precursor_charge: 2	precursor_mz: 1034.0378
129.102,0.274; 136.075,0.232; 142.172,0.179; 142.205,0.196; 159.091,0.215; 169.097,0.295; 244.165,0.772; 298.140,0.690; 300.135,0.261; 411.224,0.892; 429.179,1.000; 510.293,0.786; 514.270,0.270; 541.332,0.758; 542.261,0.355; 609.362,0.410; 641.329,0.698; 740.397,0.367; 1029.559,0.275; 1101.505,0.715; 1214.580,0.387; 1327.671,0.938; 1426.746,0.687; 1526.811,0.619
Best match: MPAEIVVLLDSEDNPSLPK
Confidence: 99%
Molecular formula: C91H151N21O31S; Matched intensity: 86%; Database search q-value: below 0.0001; Source protein: Spindlin interactor and repressor of chromatin-binding protein (SPINDOC, Q9BUA3); Order taken from the database: M1-A3, D10-N14, P15-L17, P18-K19
Annotation: {"y2": 244.165, "y5": 541.332, "y10": 1101.505, "y11": 1214.580, "y12": 1327.671, "y13": 1426.746, "b3": 300.135, "b4": 429.179, "b5": 542.261, "b6": 641.329, "b7": 740.397, "y1-18": 129.102, "a5": 514.270, "internal-PA": 169.097, "internal-PAE": 298.140, "internal-PAEI": 411.224, "internal-PAEIV": 510.293, "internal-PAEIVV": 609.362}

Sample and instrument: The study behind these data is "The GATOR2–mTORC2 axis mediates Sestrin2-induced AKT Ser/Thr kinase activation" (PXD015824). The sample derives from Homo sapiens. The sample: strain: HepG2; material: cell lysate; extract: anti-Flag pull-down; time: 24 h after adenovirus. Protease used: trypsin. Spectra from Orbitrap Fusion, fragmentation method HCD.